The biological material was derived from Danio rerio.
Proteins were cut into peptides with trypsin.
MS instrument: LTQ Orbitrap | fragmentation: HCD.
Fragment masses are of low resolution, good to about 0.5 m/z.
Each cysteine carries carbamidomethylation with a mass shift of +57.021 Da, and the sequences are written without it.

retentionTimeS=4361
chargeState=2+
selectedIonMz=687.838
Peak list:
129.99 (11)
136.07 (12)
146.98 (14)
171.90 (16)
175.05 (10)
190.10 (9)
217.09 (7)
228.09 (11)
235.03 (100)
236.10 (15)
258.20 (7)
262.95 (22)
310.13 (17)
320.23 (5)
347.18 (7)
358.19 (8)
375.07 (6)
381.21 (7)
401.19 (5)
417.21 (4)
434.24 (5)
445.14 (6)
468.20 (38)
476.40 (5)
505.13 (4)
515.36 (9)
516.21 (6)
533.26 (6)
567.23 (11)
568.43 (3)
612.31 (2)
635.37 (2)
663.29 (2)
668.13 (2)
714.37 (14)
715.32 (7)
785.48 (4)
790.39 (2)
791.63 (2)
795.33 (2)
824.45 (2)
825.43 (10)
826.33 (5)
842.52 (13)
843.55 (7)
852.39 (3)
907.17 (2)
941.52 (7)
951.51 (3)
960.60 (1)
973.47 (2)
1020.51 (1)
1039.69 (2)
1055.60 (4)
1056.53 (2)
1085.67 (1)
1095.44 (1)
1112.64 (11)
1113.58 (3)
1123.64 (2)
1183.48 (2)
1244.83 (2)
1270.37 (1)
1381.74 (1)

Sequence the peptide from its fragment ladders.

The neutral mass calculated from the precursor m/z 687.838 and charge 2+ is 1373.661 Da.

y ladder, starting at 19.018 for water plus a proton, read from the C-terminus:
y1 146.98: +127.96 = K/Q
y2 310.13: +163.15 = Y
y3 381.21: +71.08 = A
y4 468.20: +86.99 = S
y5 567.23: +99.03 = V
y6 714.37: +147.14 = F
y7 842.52: +128.15 = K/Q
y8 941.52: +99.00 = V
y9 1055.60: +114.08 = N
y10 1112.64: +57.04 = G
Step from the last y ion to MH+: 262.03 = a gap that may be D + F, or D + M(+15.99), or M + M, or V + Y (this step gives no order)

b-ion ladder, read starting at the N-terminus, from a single proton (1.007):
b2 262.95: +261.94 = a gap that may be D + F, or D + M(+15.99), or M + M, or V + Y (this step gives no order)
b3 320.23: +57.28 = G
b4 434.24: +114.01 = N
b5 533.26: +99.02 = V

From these steps alone: [261.94 Da]GNV(K/Q)FVSAY(K/Q).

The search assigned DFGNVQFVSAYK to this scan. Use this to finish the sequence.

261.94 Da is DF, whose residues add up to 262.095.
The whole peptide comes to 1373.662 Da, against 1373.661 measured.

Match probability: 0.99
Peak assignments: 146.98 [y1], 310.13 [y2], 381.21 [y3], 468.20 [y4], 567.23 [y5], 714.37 [y6], 842.52 [y7], 941.52 [y8], 1055.60 [y9], 1112.64 [y10], 262.95 [b2], 320.23 [b3], 434.24 [b4], 533.26 [b5], 129.99 [y1-NH3], 824.45 [y7-H2O], 825.43 [y7-NH3], 417.21 [b4-NH3], 790.39 [b7-H2O], 235.03 [a2], 505.13 [a5], 136.07 [imm. Y], 715.32 [y6+i], 826.33 [y7-NH3+i], 843.55 [y7+i], 1056.53 [y9+i], 1113.58 [y10+i]